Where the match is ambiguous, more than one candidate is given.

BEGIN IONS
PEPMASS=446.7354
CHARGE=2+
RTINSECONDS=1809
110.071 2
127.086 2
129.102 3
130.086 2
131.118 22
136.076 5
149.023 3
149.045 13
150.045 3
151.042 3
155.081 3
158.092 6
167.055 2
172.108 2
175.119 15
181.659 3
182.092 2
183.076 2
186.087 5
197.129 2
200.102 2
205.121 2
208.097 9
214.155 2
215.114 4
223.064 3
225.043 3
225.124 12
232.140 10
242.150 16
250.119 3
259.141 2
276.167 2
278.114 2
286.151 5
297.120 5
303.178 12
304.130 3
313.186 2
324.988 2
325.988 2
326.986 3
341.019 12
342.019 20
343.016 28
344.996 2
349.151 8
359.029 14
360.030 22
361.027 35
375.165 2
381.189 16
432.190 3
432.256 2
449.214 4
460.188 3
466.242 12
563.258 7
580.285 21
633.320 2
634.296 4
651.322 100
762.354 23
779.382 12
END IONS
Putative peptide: LQANYAGR (very likely, 90%)
Mods: none; Elemental formula: C38H61N13O12; Calculated mass: 891.4563 Da; Precursor mass error: -0.0 ppm; Share of listed intensity explained: 53%; Cleavages seen: 7 of 7
Fragment ions: imm. Y = 136.076 | y1-NH3 = 158.092 | QA-CO internal = 172.108 | y1 = 175.119 | AN internal = 186.087 | QA internal = 200.102 | a2 = 214.155 | y2-NH3 = 215.114 | b2-NH3 = 225.124 | y2 = 232.140 | b2 = 242.150 | NY-CO internal = 250.119 | NY internal = 278.114 | y3-NH3 = 286.151 | y3 = 303.178 | b3 = 313.186 | ANY internal = 349.151 | y4-NH3 = 449.214 | y4 = 466.242 | y5-NH3 = 563.258 | y5 = 580.285 | y6-NH3 = 634.296 | y6 = 651.322 | y7-NH3 = 762.354 | y7 = 779.382

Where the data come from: The specimen is from Mycobacterium tuberculosis H37Rv. The proteins underwent trypsin digestion. Acquisition was done on Orbitrap Eclipse.